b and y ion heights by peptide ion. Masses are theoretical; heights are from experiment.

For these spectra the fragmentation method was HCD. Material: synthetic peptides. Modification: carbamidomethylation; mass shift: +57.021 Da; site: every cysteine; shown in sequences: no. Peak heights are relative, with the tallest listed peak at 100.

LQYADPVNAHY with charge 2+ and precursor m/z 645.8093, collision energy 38
182.081 4 y1
242.150 89 b2
319.140 100 y2
350.674 7 y6²⁺
390.177 23 y3
405.213 8 b3
504.220 24 y4
589.267 3 y10²⁺
603.289 6 y5
700.341 75 y6
815.368 10 y7
886.405 12 y8
1049.469 15 y9

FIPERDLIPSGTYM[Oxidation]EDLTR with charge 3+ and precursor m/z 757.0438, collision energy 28
175.119 6 y1
261.160 100 b2
276.167 3 y2
389.251 7 y3
390.681 3 y6²⁺
472.213 8 y7²⁺
492.779 1 b8²⁺
504.278 6 y4
633.320 9 y5
643.290 21 y11²⁺
745.388 2 b13²⁺
758.383 10 b6
780.356 12 y6
871.467 7 b7
940.940 5 b16²⁺
943.419 8 y7
984.551 14 b8
997.482 2 b17²⁺
1004.986 39 y17²⁺
1044.467 3 y8
1101.488 4 y9
1168.636 3 b10
1188.520 4 y10
1225.658 2 b11
1285.573 4 y11
1326.705 3 b12

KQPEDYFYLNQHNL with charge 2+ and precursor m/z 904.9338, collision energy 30
246.145 13 y2
257.161 100 b2
383.204 89 y3
511.262 16 y4
598.283 18 b5
625.305 63 y5
738.389 47 y6
761.346 7 b6
776.857 31 y12²⁺
782.365 11 b12²⁺
839.386 17 b13²⁺
901.453 51 y7
908.415 11 b7
1048.521 27 y8
1071.478 10 b8
1184.562 13 b9
1211.584 16 y9
1298.605 6 b10
1326.611 9 y10
1426.664 9 b11
1552.707 34 y12

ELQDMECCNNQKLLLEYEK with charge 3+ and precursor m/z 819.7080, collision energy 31
147.113 61 y1
243.134 48 b2
276.155 61 y2
439.219 100 y3
568.261 79 y4
681.345 68 y5
776.395 28 y12²⁺
794.429 72 y6
856.411 58 y13²⁺
907.513 28 y7
920.932 54 y14²⁺

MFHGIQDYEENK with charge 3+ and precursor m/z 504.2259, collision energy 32
147.113 25 y1
208.591 2 b3²⁺
261.156 90 y2
293.644 6 b5²⁺
341.656 14 y5²⁺
357.673 6 b6²⁺
390.198 46 y3
399.169 3 y6²⁺
415.187 15 b7²⁺
416.175 47 b3
473.197 66 b4
519.241 100 y4
586.281 60 b5
616.781 10 y10²⁺
682.304 80 y5
690.315 10 y11²⁺
714.339 19 b6
797.331 80 y6
829.366 54 b7
925.390 4 y7
992.429 5 b8
1095.495 11 y9
1121.472 2 b9

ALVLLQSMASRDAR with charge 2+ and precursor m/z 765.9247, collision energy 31
175.119 27 y1
185.128 13 b2
246.156 100 y2
284.197 18 b3
397.281 9 b4
510.365 3 b5
624.330 7 y11²⁺
893.426 5 y8
1021.484 4 y9
1285.693 62 b12
1356.730 9 b13

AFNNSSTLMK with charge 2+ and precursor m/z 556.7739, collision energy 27
147.113 13 y1
219.113 42 b2
278.153 12 y2
333.156 7 b3
390.700 1 y7²⁺
391.237 5 y3
447.199 4 b4
447.721 9 y8²⁺
492.285 5 y4
521.255 15 y9²⁺
534.231 2 b5
579.317 16 y5
666.349 28 y6
780.392 35 y7
835.394 1 b8
894.435 100 y8
966.435 1 b9
1041.503 2 y9